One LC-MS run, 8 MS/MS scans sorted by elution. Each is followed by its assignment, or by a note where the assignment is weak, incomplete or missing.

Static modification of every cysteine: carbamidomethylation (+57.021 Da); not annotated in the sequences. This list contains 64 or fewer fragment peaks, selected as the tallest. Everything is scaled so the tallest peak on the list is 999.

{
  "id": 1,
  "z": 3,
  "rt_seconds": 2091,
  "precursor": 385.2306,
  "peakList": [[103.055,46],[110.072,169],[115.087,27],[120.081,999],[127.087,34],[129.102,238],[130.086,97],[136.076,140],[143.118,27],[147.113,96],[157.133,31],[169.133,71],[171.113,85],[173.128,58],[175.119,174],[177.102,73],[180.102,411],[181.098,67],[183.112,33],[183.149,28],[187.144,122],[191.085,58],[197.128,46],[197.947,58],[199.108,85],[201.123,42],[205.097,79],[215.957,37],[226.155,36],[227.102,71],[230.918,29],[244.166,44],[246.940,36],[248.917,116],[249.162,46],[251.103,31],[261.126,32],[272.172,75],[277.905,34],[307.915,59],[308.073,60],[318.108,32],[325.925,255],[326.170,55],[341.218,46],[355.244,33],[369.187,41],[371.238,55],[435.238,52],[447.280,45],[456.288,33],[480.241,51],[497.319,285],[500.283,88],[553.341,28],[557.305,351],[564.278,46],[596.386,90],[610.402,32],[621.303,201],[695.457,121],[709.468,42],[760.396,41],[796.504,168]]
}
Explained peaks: [(147.113, "y(1) +K"), (244.166, "y(2) +P"), (341.218, "y(3) +P"), (171.113, "y(3) 2+"), (497.319, "y(4) +R"), (249.162, "y(4) 2+"), (596.386, "y(5) +V"), (695.457, "y(6) +V"), (796.504, "y(7) +T"), (447.280, "y(8) 2+ +P"), (261.126, "b(2) +IM(ox)"), (129.102, "y(1)-H2O"), (130.086, "y(1)-NH3"), (226.155, "y(2)-H2O"), (197.128, "b(2)-CH4SO")]
First choice: IM(ox)PTVVRPPK
How sure: 99%
Bond coverage: 8 of 9
Protein's organism: Homo sapiens

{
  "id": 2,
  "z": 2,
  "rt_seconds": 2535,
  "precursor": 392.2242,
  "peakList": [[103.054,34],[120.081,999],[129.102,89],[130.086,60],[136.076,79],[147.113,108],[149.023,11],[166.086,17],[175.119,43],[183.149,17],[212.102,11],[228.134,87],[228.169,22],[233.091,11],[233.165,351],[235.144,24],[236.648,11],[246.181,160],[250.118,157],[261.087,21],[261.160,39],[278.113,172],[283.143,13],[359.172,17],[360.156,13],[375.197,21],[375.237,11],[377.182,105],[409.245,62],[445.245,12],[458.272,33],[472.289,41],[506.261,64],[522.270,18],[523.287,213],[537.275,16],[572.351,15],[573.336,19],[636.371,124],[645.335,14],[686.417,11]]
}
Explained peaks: [(147.113, "y(1) +K"), (261.160, "y(2) +N"), (523.287, "b(6)"), (129.102, "y(1)-H2O"), (130.086, "y(1)-NH3"), (506.261, "b(6)-NH3")]
First choice: (pyro)-QALAVGNK
How sure: 75%

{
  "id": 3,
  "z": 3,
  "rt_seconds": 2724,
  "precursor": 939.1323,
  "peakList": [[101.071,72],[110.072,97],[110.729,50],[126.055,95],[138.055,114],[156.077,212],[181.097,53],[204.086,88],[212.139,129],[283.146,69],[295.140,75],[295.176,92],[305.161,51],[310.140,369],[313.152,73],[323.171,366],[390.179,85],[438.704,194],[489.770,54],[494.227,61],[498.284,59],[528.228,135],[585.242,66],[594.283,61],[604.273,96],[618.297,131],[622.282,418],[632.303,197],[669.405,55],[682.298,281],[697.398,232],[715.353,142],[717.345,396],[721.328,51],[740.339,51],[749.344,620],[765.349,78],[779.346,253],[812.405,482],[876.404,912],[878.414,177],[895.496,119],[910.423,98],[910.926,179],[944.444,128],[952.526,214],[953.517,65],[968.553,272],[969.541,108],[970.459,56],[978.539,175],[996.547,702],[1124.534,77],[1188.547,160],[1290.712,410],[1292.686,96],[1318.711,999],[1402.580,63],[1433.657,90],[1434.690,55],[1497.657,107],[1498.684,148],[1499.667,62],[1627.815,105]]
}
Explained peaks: [(156.077, "y(1) +H"), (528.228, "y(4) +PM(ox)Q"), (585.242, "y(5) +G"), (682.298, "y(6) +P"), (779.346, "y(7) +P"), (390.179, "y(7) 2+"), (876.404, "y(8) +P"), (438.704, "y(8) 2+"), (1188.547, "y(11) +PSQ"), (749.344, "y(14) 2+ +PPD"), (910.423, "y(17) 2+ +PPQ"), (697.398, "b(7)"), (895.496, "b(9) +PT"), (996.547, "b(10) +T"), (1318.711, "b(13) +PPQ"), (618.297, "y(6)-CH4SO"), (715.353, "y(7)-CH4SO"), (812.405, "y(8)-CH4SO"), (494.227, "y(9)-NH3 2+"), (717.345, "y(14)-CH4SO 2+"), (740.339, "y(14)-H2O 2+"), (978.539, "b(10)-H2O"), (489.770, "b(10)-H2O 2+"), (669.405, "a(7)"), (968.553, "a(10)"), (1290.712, "a(13)"), (295.140, "int(PSQ-H2O)"), (310.140, "int(PPD)"), (313.152, "int(PSQ)"), (323.171, "int(PPQ)"), (622.282, "int(PPDPSQ)"), (632.303, "int(PPQPPD)"), (101.071, "imm(Q)"), (110.072, "imm(H)"), (910.926, "y(17) 2+ iso1")]
First choice: RATLGPTPTTPPQPPDPSQPPPGPM(ox)QH
How sure: 90%
Bond coverage: 11 of 26
Protein's organism: Homo sapiens

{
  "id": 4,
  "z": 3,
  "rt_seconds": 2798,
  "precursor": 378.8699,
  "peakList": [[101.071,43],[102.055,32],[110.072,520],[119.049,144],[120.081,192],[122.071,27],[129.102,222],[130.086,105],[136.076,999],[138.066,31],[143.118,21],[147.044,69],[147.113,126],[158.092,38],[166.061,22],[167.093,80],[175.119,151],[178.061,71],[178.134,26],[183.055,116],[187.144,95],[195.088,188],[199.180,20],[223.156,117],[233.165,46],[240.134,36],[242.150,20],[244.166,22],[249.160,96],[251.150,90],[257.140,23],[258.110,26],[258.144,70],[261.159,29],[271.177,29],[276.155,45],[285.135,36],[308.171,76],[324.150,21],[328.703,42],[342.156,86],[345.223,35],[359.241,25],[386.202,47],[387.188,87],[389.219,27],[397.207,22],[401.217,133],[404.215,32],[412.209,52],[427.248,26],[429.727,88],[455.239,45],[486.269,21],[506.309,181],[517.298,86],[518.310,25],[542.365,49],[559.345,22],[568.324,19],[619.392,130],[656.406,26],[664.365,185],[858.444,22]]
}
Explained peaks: [(147.113, "y(1) +K"), (276.155, "y(2) +E"), (404.215, "y(3) +Q"), (517.298, "y(4) +L"), (664.365, "y(5) +F"), (401.217, "y(6) 2+ +H"), (858.444, "y(7) +G"), (429.727, "y(7) 2+"), (486.269, "y(8) 2+ +L"), (129.102, "y(1)-H2O"), (130.086, "y(1)-NH3"), (258.144, "y(2)-H2O"), (386.202, "y(3)-H2O"), (387.188, "y(3)-NH3"), (249.160, "a(2)"), (167.093, "int(GH-CO)"), (195.088, "int(GH)"), (233.165, "int(FL-CO)"), (242.150, "int(LQ)"), (257.140, "int(HF-CO)"), (258.110, "int(QE)"), (261.159, "int(FL)"), (285.135, "int(HF)"), (308.171, "int(LGH)"), (342.156, "int(GHF)"), (389.219, "int(FLQ)"), (455.239, "int(LGHF)"), (101.071, "imm(Q)"), (102.055, "imm(E)"), (110.072, "imm(H)"), (120.081, "imm(F)"), (136.076, "imm(Y)")]
First choice: YLGHFLQEK
How sure: 99%
Bond coverage: 8 of 8
Protein's organism: Homo sapiens

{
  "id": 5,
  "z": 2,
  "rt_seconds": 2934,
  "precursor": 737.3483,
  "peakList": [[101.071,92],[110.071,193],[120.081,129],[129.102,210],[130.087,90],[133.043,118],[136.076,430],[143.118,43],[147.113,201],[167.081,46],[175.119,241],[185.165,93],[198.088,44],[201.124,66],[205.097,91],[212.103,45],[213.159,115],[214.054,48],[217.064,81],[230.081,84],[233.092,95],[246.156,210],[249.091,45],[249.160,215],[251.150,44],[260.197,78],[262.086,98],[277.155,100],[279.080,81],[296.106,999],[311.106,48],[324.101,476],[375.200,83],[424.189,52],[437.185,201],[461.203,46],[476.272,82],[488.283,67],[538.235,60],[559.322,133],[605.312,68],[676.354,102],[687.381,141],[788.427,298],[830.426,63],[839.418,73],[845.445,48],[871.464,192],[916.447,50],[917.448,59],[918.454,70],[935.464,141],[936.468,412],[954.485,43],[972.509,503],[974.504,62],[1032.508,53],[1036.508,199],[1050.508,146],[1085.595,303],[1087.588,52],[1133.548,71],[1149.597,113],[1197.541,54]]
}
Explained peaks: [(147.113, "y(1) +K"), (260.197, "y(2) +L"), (476.272, "y(4) +SE"), (605.312, "y(5) +E"), (676.354, "y(6) +A"), (839.418, "y(7) +Y"), (936.468, "y(8) +P"), (1050.508, "y(9) +N"), (1197.541, "y(10) +M(ox)"), (277.155, "b(2) +LY"), (424.189, "b(3) +M(ox)"), (538.235, "b(4) +N"), (129.102, "y(1)-H2O"), (130.087, "y(1)-NH3"), (918.454, "y(8)-H2O"), (1032.508, "y(9)-H2O"), (1133.548, "y(10)-CH4SO"), (249.160, "a(2)"), (461.203, "int(PYAE)"), (136.076, "imm(Y)")]
First choice: LYM(ox)NPYAESELK
How sure: 99%
Bond coverage: 9 of 11
Protein's organism: Homo sapiens

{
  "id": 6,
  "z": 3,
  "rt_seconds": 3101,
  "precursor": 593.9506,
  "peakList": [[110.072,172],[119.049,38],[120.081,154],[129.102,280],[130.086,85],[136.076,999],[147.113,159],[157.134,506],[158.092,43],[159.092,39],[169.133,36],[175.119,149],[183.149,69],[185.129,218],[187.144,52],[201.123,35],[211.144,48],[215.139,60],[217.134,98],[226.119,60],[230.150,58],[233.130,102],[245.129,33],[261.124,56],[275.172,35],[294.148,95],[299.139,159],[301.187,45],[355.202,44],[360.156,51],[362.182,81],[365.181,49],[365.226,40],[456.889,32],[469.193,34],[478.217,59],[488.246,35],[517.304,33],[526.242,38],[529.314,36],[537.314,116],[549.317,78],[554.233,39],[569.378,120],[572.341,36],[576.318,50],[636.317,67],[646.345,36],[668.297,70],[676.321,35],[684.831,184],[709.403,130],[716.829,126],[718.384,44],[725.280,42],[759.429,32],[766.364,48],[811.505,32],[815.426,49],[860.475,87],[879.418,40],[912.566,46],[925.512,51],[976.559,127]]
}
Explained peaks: [(147.113, "y(1) +K"), (294.148, "y(2) +M(ox)"), (365.181, "y(3) +A"), (879.418, "y(8)"), (668.297, "y(12) 2+"), (716.829, "y(13) 2+ +P"), (185.129, "b(2) +AI"), (129.102, "y(1)-H2O"), (130.086, "y(1)-NH3"), (230.150, "y(2)-CH4SO"), (301.187, "y(3)-CH4SO"), (572.341, "y(6)-CH4SO"), (815.426, "y(8)-CH4SO"), (684.831, "y(13)-CH4SO 2+"), (157.134, "a(2)"), (187.144, "int(TL-CO)"), (215.139, "int(TL)"), (217.134, "int(PF-CO)"), (233.130, "int(YP-CO)"), (245.129, "int(PF)"), (261.124, "int(YP)"), (360.156, "int(PFD)"), (554.233, "int(PFDGH)"), (110.072, "imm(H)"), (120.081, "imm(F)"), (136.076, "imm(Y)")]
First choice: AIYPFDGHNEGTLAM(ox)K
How sure: 90%
Bond coverage: 7 of 15
Protein's organism: Homo sapiens

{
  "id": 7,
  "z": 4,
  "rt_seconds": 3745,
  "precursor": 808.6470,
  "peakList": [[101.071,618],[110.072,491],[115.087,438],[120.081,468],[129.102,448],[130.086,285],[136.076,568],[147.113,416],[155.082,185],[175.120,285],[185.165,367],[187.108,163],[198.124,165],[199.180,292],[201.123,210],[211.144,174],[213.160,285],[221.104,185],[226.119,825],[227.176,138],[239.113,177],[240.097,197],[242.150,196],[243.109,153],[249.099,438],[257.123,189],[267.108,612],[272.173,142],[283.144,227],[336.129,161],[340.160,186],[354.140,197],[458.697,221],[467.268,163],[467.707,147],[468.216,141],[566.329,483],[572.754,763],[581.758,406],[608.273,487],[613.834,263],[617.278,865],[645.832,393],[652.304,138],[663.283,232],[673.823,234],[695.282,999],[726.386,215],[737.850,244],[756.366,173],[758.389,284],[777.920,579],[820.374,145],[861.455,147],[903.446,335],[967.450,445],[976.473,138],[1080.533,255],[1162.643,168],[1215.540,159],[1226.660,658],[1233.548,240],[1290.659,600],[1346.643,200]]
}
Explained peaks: [(147.113, "y(1) +K"), (820.374, "y(6)"), (967.450, "y(7) +F"), (1080.533, "y(8) +I"), (1290.659, "y(10) +PL"), (645.832, "y(10) 2+"), (758.389, "y(12) 2+ +PQ"), (267.108, "b(2) +EH"), (354.140, "b(3) +S"), (467.707, "b(9) 2+"), (581.758, "b(11) 2+ +LD"), (1233.548, "b(12) +A"), (617.278, "b(12) 2+"), (1346.643, "b(13) +L"), (673.823, "b(13) 2+"), (737.850, "b(14) 2+ +Q"), (129.102, "y(1)-H2O"), (130.086, "y(1)-NH3"), (903.446, "y(7)-CH4SO"), (1226.660, "y(10)-CH4SO"), (613.834, "y(10)-CH4SO 2+"), (726.386, "y(12)-CH4SO 2+"), (249.099, "b(2)-H2O"), (336.129, "b(3)-H2O"), (458.697, "b(9)-H2O 2+"), (572.754, "b(11)-H2O 2+"), (1215.540, "b(12)-H2O"), (608.273, "b(12)-H2O 2+"), (239.113, "a(2)"), (198.124, "int(PQ-CO)"), (199.180, "int(LI-CO)"), (201.123, "int(SL)"), (211.144, "int(PL)"), (226.119, "int(PQ)"), (227.176, "int(LI)"), (242.150, "int(LQ)"), (243.109, "int(QN)"), (257.123, "int(QQ)"), (340.160, "int(QNP)"), (101.071, "imm(Q)"), (110.072, "imm(H)"), (120.081, "imm(F)")]
First choice: EHSSLGHADLDALQQNPQPLIFHM(ox)EM(ox)LK
How sure: 90%
Bond coverage: 13 of 27
Protein's organism: Homo sapiens

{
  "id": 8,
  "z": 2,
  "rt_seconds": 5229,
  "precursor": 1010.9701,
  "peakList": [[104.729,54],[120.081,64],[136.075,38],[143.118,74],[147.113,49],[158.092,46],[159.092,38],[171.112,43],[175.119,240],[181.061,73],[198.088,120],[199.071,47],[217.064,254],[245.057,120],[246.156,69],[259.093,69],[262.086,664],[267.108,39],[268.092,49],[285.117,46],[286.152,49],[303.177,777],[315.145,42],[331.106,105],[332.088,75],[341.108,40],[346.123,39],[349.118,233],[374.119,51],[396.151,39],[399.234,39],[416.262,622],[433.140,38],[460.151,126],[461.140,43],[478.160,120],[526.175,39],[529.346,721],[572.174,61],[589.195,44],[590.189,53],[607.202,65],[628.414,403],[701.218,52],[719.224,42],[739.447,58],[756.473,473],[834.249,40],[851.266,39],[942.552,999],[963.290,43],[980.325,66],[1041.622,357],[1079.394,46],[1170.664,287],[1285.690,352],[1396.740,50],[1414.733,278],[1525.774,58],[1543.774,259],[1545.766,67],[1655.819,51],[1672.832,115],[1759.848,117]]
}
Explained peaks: [(175.119, "y(1) +R"), (246.156, "y(2) +A"), (303.177, "y(3) +G"), (416.262, "y(4) +I"), (529.346, "y(5) +I"), (628.414, "y(6) +V"), (756.473, "y(7) +Q"), (942.552, "y(8) +W"), (1041.622, "y(9) +V"), (1170.664, "y(10) +E"), (1285.690, "y(11) +D"), (1414.733, "y(12) +E"), (1543.774, "y(13) +E"), (1672.832, "y(14) +E"), (1759.848, "y(15) +S"), (262.086, "b(2) +M(ox)N"), (349.118, "b(3) +S"), (478.160, "b(4) +E"), (607.202, "b(5) +E"), (851.266, "b(7) +ED"), (980.325, "b(8) +E"), (158.092, "y(1)-NH3"), (286.152, "y(3)-NH3"), (399.234, "y(4)-NH3"), (739.447, "y(7)-NH3"), (1525.774, "y(13)-H2O"), (198.088, "b(2)-CH4SO"), (245.057, "b(2)-NH3"), (285.117, "b(3)-CH4SO"), (331.106, "b(3)-H2O"), (332.088, "b(3)-NH3"), (460.151, "b(4)-H2O"), (589.195, "b(5)-H2O"), (719.224, "b(6)-NH3"), (834.249, "b(7)-NH3"), (963.290, "b(8)-NH3"), (143.118, "int(IG-CO)"), (171.112, "int(IG)"), (259.093, "int(EE)"), (315.145, "int(WQ)"), (346.123, "int(SEE)"), (374.119, "int(EED)"), (159.092, "imm(W)")]
First choice: M(ox)NSEEEDEVWQVIIGAR
How sure: 99%
Bond coverage: 15 of 16
Protein's organism: Homo sapiens

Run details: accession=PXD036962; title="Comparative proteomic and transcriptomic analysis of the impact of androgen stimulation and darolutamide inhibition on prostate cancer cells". The sample was prepared from Homo sapiens. Sample details: strain: VCaP; material: prostate cancer cell line. Digest: trypsin. Fragment spectra were generated by HCD and measured on Q Exactive Plus.